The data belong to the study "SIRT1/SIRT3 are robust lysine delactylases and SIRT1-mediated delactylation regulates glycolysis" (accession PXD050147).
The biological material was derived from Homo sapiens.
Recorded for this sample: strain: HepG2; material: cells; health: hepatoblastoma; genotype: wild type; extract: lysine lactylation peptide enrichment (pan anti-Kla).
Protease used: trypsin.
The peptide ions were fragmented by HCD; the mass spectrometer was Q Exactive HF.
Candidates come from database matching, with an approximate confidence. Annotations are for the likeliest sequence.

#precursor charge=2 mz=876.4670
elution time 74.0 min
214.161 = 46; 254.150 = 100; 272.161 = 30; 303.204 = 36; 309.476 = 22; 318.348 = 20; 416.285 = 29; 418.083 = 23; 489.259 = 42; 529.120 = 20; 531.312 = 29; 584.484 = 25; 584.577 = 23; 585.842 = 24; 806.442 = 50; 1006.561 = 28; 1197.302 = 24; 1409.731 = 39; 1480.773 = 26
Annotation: 303.204 is y3 +GVK, 416.285 is y4 +L, 531.312 is y5 +D, 806.442 is y7 +FQ, 1006.561 is y8 +K(+72.02), 1409.731 is y12, 1480.773 is y13 +A, 272.161 is b3 +ATV, 254.150 is b3-H2O
First choice: ATVASSTQK(+72.02)FQDLGVK (confidence 40%) / something unlisted (confidence 60%)